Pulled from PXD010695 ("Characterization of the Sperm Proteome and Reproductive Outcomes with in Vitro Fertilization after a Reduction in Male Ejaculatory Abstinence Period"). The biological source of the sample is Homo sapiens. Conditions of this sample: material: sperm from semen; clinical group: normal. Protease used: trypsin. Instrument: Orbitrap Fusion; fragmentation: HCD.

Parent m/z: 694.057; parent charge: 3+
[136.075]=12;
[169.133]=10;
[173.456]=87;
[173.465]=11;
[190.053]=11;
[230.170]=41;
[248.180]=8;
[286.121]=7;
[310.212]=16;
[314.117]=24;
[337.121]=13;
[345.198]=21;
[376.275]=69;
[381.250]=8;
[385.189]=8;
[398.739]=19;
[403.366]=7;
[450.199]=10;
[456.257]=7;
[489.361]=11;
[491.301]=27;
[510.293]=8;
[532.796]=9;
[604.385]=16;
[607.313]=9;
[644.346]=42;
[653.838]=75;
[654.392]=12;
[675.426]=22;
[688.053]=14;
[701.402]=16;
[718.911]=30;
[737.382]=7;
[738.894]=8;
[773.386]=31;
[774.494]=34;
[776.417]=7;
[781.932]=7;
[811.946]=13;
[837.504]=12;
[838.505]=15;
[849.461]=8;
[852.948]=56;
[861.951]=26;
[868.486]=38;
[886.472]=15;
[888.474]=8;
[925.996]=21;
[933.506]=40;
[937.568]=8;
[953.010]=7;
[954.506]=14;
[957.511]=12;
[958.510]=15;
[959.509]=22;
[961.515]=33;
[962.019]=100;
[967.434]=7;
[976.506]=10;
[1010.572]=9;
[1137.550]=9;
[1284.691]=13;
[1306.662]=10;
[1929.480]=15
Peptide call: [TMT6plex]-DLADELALVDVALDK[TMT6plex] + a sodium ion in place of a proton (+21.982 Da) (site open) [0.90]
Peak assignments: 376.28 = y1+, 644.35 = b4+, 230.17 = tag ion, 868.49 = y14++, 774.49 = y5+, 773.39 = b5+, 718.91 = y11++, 491.30 = y2+, 675.43 = y4+, 345.20 = b1+, 604.39 = y3+, 886.47 = b6+, 688.05 = precursor-H2O+++, 811.95 = y13++, 654.39 = y10++, 957.51 = b7+, 1306.66 = b10+, 1010.57 = y7+, 456.26 = y6++